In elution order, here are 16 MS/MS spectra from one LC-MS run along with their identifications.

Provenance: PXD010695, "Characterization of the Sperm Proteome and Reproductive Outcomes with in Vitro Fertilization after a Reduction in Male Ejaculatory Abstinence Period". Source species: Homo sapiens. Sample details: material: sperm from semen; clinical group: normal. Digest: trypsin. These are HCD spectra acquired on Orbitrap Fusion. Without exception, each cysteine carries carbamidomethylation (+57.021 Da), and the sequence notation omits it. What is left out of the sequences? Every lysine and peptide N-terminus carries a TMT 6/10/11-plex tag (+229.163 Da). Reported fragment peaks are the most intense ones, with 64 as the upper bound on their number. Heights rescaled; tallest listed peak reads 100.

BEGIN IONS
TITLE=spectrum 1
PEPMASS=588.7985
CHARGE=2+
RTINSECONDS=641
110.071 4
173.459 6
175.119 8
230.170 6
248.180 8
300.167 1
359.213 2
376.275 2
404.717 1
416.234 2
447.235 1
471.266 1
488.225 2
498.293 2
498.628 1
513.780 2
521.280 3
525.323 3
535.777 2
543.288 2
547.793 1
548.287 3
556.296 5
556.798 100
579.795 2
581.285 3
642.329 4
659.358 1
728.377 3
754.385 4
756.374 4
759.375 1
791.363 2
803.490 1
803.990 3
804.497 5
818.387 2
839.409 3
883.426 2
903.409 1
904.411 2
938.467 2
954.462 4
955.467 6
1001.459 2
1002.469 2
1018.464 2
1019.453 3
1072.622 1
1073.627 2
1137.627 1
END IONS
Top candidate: EGPENM[+15.9949]VR (confidence 90%)
Elemental formula: C45[13C]4H82N13[15N]O17S; Precursor error: +1.4 ppm; Cleavages seen: 6 of 7; Order taken from the database: P3-E4
Explained peaks: 175.119 -> y1; 230.170 -> intact tag; 359.213 -> b1; 416.234 -> b2; 471.266 -> y4-CH4SO; 556.798 -> p-CH4SO++; 579.795 -> p-H2O++; 642.329 -> b4; 728.377 -> a5; 754.385 -> y7-CH4SO; 756.374 -> b5; 818.387 -> y7; 839.409 -> b6-CH4SO; 903.409 -> b6; 1002.469 -> b7

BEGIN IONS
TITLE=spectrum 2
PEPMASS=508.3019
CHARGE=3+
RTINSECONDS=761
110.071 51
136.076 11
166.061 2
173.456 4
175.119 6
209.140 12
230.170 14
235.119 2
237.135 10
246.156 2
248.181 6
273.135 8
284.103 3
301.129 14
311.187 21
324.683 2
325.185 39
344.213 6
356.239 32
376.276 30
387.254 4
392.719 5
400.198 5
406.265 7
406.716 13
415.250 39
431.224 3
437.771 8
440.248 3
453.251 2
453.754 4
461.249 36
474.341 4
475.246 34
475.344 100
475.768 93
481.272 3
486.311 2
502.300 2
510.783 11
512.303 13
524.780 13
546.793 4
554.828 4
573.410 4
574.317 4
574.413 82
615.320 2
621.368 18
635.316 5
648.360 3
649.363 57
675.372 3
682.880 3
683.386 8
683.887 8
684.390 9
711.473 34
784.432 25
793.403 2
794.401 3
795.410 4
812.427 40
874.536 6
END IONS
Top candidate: NAPHYHVVK (confidence 99%)
Elemental formula: C65[13C]8H113N17[15N]2O16; Precursor error: +1.1 ppm; Cleavages seen: 8 of 8; Order taken from the database: none
Explained peaks: 110.071 -> immonium H; 136.076 -> immonium Y; 209.140 -> internal HV-CO; 230.170 -> intact tag; 235.119 -> internal PH; 237.135 -> internal HV; 273.135 -> internal HY-CO; 301.129 -> internal HY; 325.185 -> b4++; 344.213 -> b1; 356.239 -> y4++; 376.276 -> y1; 387.254 -> a2; 400.198 -> internal YHV; 406.716 -> b5++; 415.250 -> b2; 437.771 -> y5++; 475.246 -> b6++; 475.344 -> y2; 502.300 -> p-H2O+++; 512.303 -> b3; 524.780 -> b7++; 554.828 -> y7++; 574.317 -> b8++; 574.413 -> y3; 621.368 -> a4; 649.363 -> b4; 711.473 -> y4; 784.432 -> a5; 812.427 -> b5; 874.536 -> y5

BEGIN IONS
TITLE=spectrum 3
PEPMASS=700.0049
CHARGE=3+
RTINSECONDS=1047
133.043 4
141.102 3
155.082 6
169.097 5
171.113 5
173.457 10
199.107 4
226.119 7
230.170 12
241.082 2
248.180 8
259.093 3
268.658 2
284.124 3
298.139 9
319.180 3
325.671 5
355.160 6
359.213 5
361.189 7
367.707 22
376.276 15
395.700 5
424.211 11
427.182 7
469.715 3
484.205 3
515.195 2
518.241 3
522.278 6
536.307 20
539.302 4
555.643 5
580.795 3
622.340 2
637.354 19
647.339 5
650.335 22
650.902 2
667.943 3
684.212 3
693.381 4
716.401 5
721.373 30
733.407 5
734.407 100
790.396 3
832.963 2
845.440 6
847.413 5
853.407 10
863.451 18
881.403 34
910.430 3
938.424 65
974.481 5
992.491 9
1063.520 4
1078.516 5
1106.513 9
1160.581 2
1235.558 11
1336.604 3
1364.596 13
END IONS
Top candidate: EYQACGPAEEPTCK (confidence 99%)
Elemental formula: C83[13C]8H142N20[15N]2O30S2; Precursor error: +0.8 ppm; Cleavages seen: 13 of 13; Order taken from the database: none
Explained peaks: 133.043 -> immonium C(cam); 141.102 -> internal PA-CO; 155.082 -> internal GP; 169.097 -> internal PA; 171.113 -> internal PT-CO; 199.107 -> internal PT; 226.119 -> internal GPA; 230.170 -> intact tag; 241.082 -> internal EE-H2O; 259.093 -> internal EE; 268.658 -> y2++; 298.139 -> internal PAE; 319.180 -> y3++; 355.160 -> internal GPAE; 359.213 -> b1; 367.707 -> y4++; 376.276 -> y1; 427.182 -> internal PAEE; 522.278 -> b2; 536.307 -> y2; 580.795 -> y8++; 622.340 -> a3; 637.354 -> y3; 650.335 -> b3; 693.381 -> a4; 716.401 -> y4-H2O; 721.373 -> b4; 734.407 -> y4; 845.440 -> y5-H2O; 853.407 -> a5; 863.451 -> y5; 881.403 -> b5; 910.430 -> a6; 938.424 -> b6; 974.481 -> y6-H2O; 992.491 -> y6; 1063.520 -> y7; 1078.516 -> a8; 1106.513 -> b8; 1160.581 -> y8; 1235.558 -> b9; 1336.604 -> a10; 1364.596 -> b10

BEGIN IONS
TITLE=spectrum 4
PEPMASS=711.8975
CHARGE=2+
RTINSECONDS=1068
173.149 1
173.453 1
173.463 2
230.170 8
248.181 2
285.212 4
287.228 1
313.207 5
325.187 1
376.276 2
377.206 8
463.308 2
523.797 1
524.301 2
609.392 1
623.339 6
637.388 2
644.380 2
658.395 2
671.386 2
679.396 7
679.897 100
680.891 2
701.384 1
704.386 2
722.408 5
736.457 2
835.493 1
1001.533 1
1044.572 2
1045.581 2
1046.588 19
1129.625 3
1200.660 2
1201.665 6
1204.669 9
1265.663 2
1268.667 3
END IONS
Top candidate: M[+15.9949]PNIVCSK (confidence 99%)
Elemental formula: C55[13C]8H109N13[15N]2O17S2; Precursor error: +2.0 ppm; Cleavages seen: 6 of 7; Order taken from the database: P2-N3
Explained peaks: 230.170 -> intact tag; 325.187 -> internal PNI; 376.276 -> y1; 377.206 -> b1; 463.308 -> y2; 523.797 -> y7++; 524.301 -> b3-CH4SO; 623.339 -> y3; 637.388 -> b4-CH4SO; 679.897 -> p-CH4SO++; 701.384 -> b4; 722.408 -> y4; 736.457 -> b5-CH4SO; 835.493 -> y5; 1046.588 -> y7

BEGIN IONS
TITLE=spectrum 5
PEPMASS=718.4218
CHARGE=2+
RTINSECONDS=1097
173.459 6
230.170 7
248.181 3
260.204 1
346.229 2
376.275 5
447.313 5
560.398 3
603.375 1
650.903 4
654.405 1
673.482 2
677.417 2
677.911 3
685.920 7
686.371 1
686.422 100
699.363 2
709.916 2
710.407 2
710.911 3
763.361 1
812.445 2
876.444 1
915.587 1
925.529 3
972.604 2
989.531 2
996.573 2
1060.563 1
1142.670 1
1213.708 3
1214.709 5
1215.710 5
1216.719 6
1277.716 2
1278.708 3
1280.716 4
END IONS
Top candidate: GSM[+15.9949]NQLIAK (confidence 90%)
Elemental formula: C56[13C]8H112N14[15N]2O18S; Precursor error: +1.4 ppm; Cleavages seen: 5 of 8; Order taken from the database: G1-M3, N4-Q5
Explained peaks: 230.170 -> intact tag; 346.229 -> a2; 376.275 -> y1; 447.313 -> y2; 560.398 -> y3; 673.482 -> y4; 686.422 -> p-CH4SO++; 699.363 -> b5-CH4SO; 763.361 -> b5; 812.445 -> b6-CH4SO; 876.444 -> b6; 915.587 -> y6; 925.529 -> b7-CH4SO; 989.531 -> b7; 996.573 -> b8-CH4SO; 1060.563 -> b8

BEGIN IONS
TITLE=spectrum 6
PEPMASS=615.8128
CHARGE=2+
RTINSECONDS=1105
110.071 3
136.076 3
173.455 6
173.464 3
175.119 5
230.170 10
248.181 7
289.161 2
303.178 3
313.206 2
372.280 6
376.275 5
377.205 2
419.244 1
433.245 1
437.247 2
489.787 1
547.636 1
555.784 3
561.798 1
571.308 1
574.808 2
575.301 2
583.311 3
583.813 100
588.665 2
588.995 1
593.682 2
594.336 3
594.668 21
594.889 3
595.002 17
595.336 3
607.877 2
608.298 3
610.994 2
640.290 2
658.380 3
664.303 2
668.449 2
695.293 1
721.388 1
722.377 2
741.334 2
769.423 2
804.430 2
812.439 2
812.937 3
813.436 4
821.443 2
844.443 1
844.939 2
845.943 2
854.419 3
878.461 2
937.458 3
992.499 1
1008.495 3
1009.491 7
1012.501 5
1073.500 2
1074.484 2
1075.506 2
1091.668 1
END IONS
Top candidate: M[+15.9949]ITMYGNR (confidence 90%)
Elemental formula: C49[13C]4H88N13[15N]O15S2; Precursor error: +0.9 ppm; Cleavages seen: 6 of 7; Order taken from the database: Y5-G6
Explained peaks: 136.076 -> immonium Y; 175.119 -> y1; 230.170 -> intact tag; 289.161 -> y2; 377.205 -> b1; 583.813 -> p-CH4SO++; 640.290 -> y5; 658.380 -> b4-CH4SO; 722.377 -> b4; 741.334 -> y6; 821.443 -> b5-CH4SO; 854.419 -> y7; 878.461 -> b6-CH4SO

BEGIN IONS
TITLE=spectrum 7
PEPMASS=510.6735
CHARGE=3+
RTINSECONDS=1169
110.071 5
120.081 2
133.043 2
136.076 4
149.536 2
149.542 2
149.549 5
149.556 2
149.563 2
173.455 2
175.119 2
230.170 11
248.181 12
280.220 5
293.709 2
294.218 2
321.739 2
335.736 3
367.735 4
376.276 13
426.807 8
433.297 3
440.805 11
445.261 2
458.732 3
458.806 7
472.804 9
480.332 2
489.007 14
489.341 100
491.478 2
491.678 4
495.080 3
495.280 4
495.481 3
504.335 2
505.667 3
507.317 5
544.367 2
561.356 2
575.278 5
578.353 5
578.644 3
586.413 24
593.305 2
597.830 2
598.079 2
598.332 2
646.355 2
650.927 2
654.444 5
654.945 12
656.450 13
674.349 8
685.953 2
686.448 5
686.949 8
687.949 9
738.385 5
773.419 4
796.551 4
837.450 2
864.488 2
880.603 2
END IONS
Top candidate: KM[+15.9949]PLPLK (confidence 90%)
Elemental formula: C63[13C]12H131N12[15N]3O15S; Precursor error: +0.2 ppm; Cleavages seen: 4 of 6; Order taken from the database: P3-L4, P5-L6
Explained peaks: 230.170 -> intact tag; 293.709 -> y3++; 294.218 -> b1++; 367.735 -> b2++; 376.276 -> y1; 472.804 -> b4++; 489.341 -> p-CH4SO+++; 586.413 -> y3; 796.551 -> y5; 880.603 -> b4-CH4SO

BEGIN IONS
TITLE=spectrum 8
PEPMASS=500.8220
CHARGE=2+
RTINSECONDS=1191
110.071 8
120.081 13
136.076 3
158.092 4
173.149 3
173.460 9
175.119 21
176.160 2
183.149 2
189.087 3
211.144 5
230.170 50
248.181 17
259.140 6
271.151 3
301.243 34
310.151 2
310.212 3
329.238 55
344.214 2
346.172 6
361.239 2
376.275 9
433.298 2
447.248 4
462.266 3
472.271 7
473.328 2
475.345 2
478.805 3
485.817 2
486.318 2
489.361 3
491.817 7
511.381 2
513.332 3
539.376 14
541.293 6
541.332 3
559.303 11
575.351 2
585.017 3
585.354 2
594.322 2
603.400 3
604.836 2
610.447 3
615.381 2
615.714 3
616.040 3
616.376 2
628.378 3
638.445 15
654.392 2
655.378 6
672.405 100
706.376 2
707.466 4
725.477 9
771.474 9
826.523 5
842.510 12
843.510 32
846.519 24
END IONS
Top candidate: VPLVSTR (confidence 99%)
Elemental formula: C42[13C]4H82N11[15N]O12; Precursor error: +1.5 ppm; Cleavages seen: 6 of 6; Order taken from the database: none
Explained peaks: 158.092 -> y1-NH3; 175.119 -> y1; 183.149 -> internal PL-CO; 189.087 -> internal ST; 211.144 -> internal PL; 230.170 -> intact tag; 259.140 -> y2-NH3; 301.243 -> a1; 310.212 -> internal PLV; 329.238 -> b1; 346.172 -> y3-NH3; 462.266 -> y4; 491.817 -> p-H2O++; 511.381 -> a3; 539.376 -> b3; 575.351 -> y5; 610.447 -> a4; 638.445 -> b4; 654.392 -> y6-H2O; 655.378 -> y6-NH3; 672.405 -> y6; 707.466 -> b5-H2O; 725.477 -> b5; 826.523 -> b6

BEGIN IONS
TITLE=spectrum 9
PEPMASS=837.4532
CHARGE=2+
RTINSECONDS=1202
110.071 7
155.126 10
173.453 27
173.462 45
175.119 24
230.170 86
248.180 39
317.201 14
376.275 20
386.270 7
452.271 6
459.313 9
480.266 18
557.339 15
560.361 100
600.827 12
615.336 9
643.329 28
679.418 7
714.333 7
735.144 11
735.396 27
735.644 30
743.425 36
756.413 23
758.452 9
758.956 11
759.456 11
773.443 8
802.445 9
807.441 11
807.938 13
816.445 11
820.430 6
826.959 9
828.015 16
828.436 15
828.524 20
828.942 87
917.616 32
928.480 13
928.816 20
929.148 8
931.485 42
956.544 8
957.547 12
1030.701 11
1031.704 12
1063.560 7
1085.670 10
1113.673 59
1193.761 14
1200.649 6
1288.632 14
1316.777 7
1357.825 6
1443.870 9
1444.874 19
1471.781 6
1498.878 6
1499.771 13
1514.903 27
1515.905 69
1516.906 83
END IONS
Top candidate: RELDESLQVAER (confidence 90%)
Elemental formula: C67[13C]4H121N20[15N]O25; Precursor error: -1.7 ppm; Cleavages seen: 5 of 11; Order taken from the database: E2-D4, S6-Q8, V9-E11
Explained peaks: 175.119 -> y1; 230.170 -> intact tag; 386.270 -> b1; 600.827 -> b8++; 743.425 -> b4; 802.445 -> y7; 828.436 -> p-H2O++; 828.942 -> p-NH3++; 931.485 -> y8; 1200.649 -> b8; 1288.632 -> y11; 1499.771 -> b11
Further peaks fit a co-eluting peptide: SYYLKPSK, charge 2, m/z 837.02; its peaks: 376.275 -> y1; 480.266 -> b2; 560.361 -> y3; 643.329 -> b3; 756.413 -> b4; 917.616 -> y4; 1030.701 -> y5; 1113.673 -> b5; 1193.761 -> y6

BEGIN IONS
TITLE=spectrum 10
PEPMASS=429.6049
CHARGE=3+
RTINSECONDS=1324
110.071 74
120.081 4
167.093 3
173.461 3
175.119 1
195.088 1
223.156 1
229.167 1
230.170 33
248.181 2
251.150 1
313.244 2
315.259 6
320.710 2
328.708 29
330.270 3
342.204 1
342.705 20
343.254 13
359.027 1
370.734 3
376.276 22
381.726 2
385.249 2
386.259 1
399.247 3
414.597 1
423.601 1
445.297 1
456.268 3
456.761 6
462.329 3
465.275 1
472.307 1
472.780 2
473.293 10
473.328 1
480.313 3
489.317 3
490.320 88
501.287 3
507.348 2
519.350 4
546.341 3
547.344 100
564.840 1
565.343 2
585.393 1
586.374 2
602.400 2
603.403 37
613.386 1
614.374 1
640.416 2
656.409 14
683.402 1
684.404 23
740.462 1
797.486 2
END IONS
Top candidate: LFGHLNK (confidence 99%)
Elemental formula: C55[13C]8H101N13[15N]2O13; Precursor error: +1.3 ppm; Cleavages seen: 6 of 6; Order taken from the database: none
Explained peaks: 110.071 -> immonium H; 120.081 -> immonium F; 167.093 -> internal GH-CO; 195.088 -> internal GH; 223.156 -> internal HL-CO; 230.170 -> intact tag; 251.150 -> internal HL; 315.259 -> a1; 342.705 -> b4++; 343.254 -> b1; 370.734 -> y4++; 376.276 -> y1; 399.247 -> b5++; 423.601 -> p-H2O+++; 456.268 -> b6++; 462.329 -> a2; 472.307 -> b2-H2O; 472.780 -> y6++; 473.293 -> y2-NH3; 490.320 -> b2; 519.350 -> a3; 547.344 -> b3; 585.393 -> y3-H2O; 586.374 -> y3-NH3; 603.403 -> y3; 656.409 -> a4; 684.404 -> b4; 740.462 -> y4; 797.486 -> b5

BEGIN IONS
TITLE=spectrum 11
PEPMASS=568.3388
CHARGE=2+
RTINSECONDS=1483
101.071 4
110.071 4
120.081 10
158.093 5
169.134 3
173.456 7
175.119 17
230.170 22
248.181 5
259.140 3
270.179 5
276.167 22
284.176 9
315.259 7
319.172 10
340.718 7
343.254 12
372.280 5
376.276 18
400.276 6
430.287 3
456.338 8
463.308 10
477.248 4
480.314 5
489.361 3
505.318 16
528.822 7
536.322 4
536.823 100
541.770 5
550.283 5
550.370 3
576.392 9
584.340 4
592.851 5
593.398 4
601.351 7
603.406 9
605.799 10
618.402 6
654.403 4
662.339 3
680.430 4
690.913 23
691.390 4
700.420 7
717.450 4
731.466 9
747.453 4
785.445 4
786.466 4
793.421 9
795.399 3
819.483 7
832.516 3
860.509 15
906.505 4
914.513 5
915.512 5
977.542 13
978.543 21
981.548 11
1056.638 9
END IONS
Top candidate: ILFQETR (confidence 99%)
Elemental formula: C49[13C]4H87N12[15N]O14; Precursor error: +2.7 ppm; Cleavages seen: 6 of 6; Order taken from the database: none
Explained peaks: 101.071 -> immonium Q; 120.081 -> immonium F; 158.093 -> y1-NH3; 175.119 -> y1; 230.170 -> intact tag; 259.140 -> y2-NH3; 276.167 -> y2; 315.259 -> a1; 343.254 -> b1; 456.338 -> b2; 603.406 -> b3; 731.466 -> b4; 793.421 -> y6; 832.516 -> a5; 860.509 -> b5

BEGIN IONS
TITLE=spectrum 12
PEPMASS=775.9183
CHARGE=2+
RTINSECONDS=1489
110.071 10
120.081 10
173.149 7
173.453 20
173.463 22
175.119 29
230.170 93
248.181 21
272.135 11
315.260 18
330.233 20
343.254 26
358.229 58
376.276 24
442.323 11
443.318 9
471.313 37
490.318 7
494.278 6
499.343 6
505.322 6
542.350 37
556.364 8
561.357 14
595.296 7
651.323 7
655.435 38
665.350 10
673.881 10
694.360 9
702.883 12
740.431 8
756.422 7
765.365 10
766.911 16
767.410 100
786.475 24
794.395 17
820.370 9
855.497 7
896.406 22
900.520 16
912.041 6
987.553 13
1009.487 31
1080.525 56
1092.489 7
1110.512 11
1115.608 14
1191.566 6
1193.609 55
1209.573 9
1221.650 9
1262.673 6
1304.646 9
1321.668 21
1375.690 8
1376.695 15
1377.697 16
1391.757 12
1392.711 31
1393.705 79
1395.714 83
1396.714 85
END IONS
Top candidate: QLALMNSQFNR (confidence 99%)
Elemental formula: C64[13C]4H112N19[15N]O19S; Precursor error: -1.1 ppm; Cleavages seen: 10 of 10; Order taken from the database: none
Explained peaks: 120.081 -> immonium F; 175.119 -> y1; 230.170 -> intact tag; 272.135 -> y2-NH3; 330.233 -> a1; 358.229 -> b1; 443.318 -> a2; 471.313 -> b2; 542.350 -> b3; 651.323 -> y5; 655.435 -> b4; 765.365 -> y6; 766.911 -> p-H2O++; 767.410 -> p-NH3++; 786.475 -> b5; 896.406 -> y7; 900.520 -> b6; 987.553 -> b7; 1009.487 -> y8; 1080.525 -> y9; 1115.608 -> b8; 1193.609 -> y10; 1262.673 -> b9

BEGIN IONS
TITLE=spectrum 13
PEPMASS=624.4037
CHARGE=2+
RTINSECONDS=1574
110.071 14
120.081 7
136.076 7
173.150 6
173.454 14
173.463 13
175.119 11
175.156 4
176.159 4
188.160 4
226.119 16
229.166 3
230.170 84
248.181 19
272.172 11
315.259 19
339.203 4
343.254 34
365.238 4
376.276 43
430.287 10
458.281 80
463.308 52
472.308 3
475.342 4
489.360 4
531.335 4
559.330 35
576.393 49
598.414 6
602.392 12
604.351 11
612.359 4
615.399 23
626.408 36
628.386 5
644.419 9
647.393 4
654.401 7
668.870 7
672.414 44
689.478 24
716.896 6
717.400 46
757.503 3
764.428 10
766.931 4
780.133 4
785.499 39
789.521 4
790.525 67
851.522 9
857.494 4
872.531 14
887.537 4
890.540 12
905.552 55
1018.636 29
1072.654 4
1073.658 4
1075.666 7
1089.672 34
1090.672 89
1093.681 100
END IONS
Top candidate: LDTIISK (confidence 99%)
Elemental formula: C51[13C]8H104N10[15N]2O16; Precursor error: +2.1 ppm; Cleavages seen: 6 of 6; Order taken from the database: none
Explained peaks: 230.170 -> intact tag; 315.259 -> a1; 343.254 -> b1; 376.276 -> y1; 430.287 -> a2; 458.281 -> b2; 463.308 -> y2; 531.335 -> a3; 559.330 -> b3; 576.393 -> y3; 615.399 -> p-H2O++; 644.419 -> a4; 654.401 -> b4-H2O; 672.414 -> b4; 689.478 -> y4; 757.503 -> a5; 785.499 -> b5; 790.525 -> y5; 872.531 -> b6; 887.537 -> y6-H2O; 905.552 -> y6

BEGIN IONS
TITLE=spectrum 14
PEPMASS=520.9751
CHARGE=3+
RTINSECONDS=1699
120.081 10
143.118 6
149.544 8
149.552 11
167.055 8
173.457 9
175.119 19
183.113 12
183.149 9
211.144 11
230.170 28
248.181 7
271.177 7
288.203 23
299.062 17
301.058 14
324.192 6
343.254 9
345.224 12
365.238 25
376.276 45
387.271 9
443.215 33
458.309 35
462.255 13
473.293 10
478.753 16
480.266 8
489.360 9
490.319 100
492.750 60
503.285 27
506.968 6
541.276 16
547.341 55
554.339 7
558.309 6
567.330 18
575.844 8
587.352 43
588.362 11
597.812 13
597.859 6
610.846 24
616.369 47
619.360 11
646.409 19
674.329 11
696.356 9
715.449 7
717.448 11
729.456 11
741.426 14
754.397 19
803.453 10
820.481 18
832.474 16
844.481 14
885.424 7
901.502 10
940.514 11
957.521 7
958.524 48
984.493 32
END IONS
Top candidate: ICILDGGINK (confidence 90%)
Elemental formula: C63[13C]8H123N15[15N]2O19S; Precursor error: -4.9 ppm; Cleavages seen: 9 of 9; Order taken from the database: none
Explained peaks: 230.170 -> intact tag; 343.254 -> b1; 376.276 -> y1; 473.293 -> y2-NH3; 490.319 -> y2; 503.285 -> b2; 616.369 -> b3; 717.448 -> y5; 729.456 -> b4; 832.474 -> y6; 844.481 -> b5; 901.502 -> b6; 940.514 -> b7-H2O; 958.524 -> b7

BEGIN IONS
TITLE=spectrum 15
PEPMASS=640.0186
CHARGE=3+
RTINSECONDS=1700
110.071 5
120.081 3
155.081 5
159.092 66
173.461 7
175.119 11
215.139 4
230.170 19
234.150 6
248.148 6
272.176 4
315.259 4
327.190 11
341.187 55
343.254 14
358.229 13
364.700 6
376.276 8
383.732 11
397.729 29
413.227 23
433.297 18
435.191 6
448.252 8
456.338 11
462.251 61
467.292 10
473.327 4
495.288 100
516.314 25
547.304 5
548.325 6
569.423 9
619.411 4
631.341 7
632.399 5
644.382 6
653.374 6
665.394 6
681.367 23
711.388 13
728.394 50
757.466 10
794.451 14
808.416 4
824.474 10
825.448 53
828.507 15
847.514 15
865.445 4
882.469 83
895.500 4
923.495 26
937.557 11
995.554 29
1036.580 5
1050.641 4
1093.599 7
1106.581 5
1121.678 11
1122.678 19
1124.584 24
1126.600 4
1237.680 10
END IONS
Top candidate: QHWLEIGPPDLVER (confidence 99%)
Elemental formula: C85[13C]4H137N22[15N]O24; Precursor error: +1.5 ppm; Cleavages seen: 11 of 13; Order taken from the database: L11-E13
Explained peaks: 110.071 -> immonium H; 155.081 -> internal GP; 159.092 -> immonium W; 175.119 -> y1; 230.170 -> intact tag; 248.148 -> b2++; 341.187 -> b3++; 358.229 -> b1; 364.700 -> y6++; 397.729 -> b4++; 413.227 -> y7++; 462.251 -> b5++; 467.292 -> a2; 495.288 -> b2; 516.314 -> y4; 547.304 -> b7++; 631.341 -> y5; 653.374 -> a3; 681.367 -> b3; 728.394 -> y6; 794.451 -> b4; 808.416 -> y7-NH3; 825.448 -> y7; 865.445 -> y8-NH3; 882.469 -> y8; 895.500 -> a5; 923.495 -> b5; 995.554 -> y9; 1036.580 -> b6; 1093.599 -> b7; 1106.581 -> y10-H2O; 1237.680 -> y11
Further peaks fit a co-eluting peptide: LLLYDGK, charge 2, m/z 640.41; its peaks: 376.276 -> y1; 433.297 -> y2; 456.338 -> b2; 548.325 -> y3; 569.423 -> b3; 711.388 -> y4; 824.474 -> y5; 847.514 -> b5; 937.557 -> y6

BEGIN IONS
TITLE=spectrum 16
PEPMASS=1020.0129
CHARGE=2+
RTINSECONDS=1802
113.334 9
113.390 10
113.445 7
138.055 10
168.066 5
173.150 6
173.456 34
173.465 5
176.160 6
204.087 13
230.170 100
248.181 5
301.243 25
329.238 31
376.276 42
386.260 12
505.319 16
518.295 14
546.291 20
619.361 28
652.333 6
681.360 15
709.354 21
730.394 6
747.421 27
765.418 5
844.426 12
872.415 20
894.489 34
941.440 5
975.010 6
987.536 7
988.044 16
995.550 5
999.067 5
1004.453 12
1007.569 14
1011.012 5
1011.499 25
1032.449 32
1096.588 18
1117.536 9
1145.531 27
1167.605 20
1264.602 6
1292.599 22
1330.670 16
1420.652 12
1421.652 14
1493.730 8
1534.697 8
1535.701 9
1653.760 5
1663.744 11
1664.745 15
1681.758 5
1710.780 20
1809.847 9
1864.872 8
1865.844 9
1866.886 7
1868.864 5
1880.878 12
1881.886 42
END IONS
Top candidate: VGCYYCLFQNEK (confidence 99%)
Elemental formula: C86[13C]8H141N19[15N]2O25S2; Precursor error: +2.7 ppm; Cleavages seen: 11 of 11; Order taken from the database: none
Explained peaks: 230.170 -> intact tag; 301.243 -> a1; 329.238 -> b1; 376.276 -> y1; 386.260 -> b2; 505.319 -> y2; 518.295 -> a3; 546.291 -> b3; 619.361 -> y3; 681.360 -> a4; 709.354 -> b4; 730.394 -> y4-NH3; 747.421 -> y4; 844.426 -> a5; 872.415 -> b5; 894.489 -> y5; 1004.453 -> a6; 1007.569 -> y6; 1011.012 -> p-H2O++; 1011.499 -> p-NH3++; 1032.449 -> b6; 1117.536 -> a7; 1145.531 -> b7; 1167.605 -> y7; 1264.602 -> a8; 1292.599 -> b8; 1330.670 -> y8; 1420.652 -> b9; 1421.652 -> b9 13C; 1493.730 -> y9; 1534.697 -> b10; 1535.701 -> b10 13C; 1653.760 -> y10; 1663.744 -> b11; 1664.745 -> b11 13C; 1710.780 -> y11